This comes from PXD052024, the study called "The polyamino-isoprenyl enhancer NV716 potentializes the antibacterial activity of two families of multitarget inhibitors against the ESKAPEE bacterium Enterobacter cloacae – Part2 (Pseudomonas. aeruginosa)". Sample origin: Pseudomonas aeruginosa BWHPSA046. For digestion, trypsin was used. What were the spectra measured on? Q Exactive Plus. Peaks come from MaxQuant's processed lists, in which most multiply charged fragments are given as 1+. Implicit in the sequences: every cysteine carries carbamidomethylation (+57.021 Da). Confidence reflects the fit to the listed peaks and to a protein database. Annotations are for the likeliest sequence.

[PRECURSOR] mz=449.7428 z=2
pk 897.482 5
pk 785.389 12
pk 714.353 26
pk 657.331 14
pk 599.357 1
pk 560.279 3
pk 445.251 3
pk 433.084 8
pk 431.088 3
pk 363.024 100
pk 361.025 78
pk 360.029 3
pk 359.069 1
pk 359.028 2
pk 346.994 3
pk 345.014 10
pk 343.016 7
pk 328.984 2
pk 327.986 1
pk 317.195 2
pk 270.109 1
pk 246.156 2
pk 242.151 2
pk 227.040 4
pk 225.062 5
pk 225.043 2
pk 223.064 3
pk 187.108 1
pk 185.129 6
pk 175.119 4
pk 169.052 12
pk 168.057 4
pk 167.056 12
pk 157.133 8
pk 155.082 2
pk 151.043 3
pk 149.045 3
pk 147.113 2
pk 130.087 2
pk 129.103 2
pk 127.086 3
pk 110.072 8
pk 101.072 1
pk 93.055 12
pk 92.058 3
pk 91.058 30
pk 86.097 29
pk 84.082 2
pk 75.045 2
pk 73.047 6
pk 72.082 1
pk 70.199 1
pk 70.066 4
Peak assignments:
y1 +R 175.119
y2 +A 246.156
y3 +A 317.195
y4 +Q 445.251
y5 +D 560.279
y6 +P 657.331
y7 +G 714.353
y8 +A 785.389
b2 +IA 185.129
b3 +G 242.151
a2 157.133
int. GPD 270.109
immonium P 70.066
immonium L/I 86.097
immonium Q 101.072
Top candidate: IAGPDQAAR
Estimated confidence: 99%
Other candidates: nothing close
Modifications: none; Chemical formula: C37H63N13O13; Theoretical neutral mass: 897.4668 Da; Cleavages seen: 8 of 8; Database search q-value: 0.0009; Residues the ladder does not order: none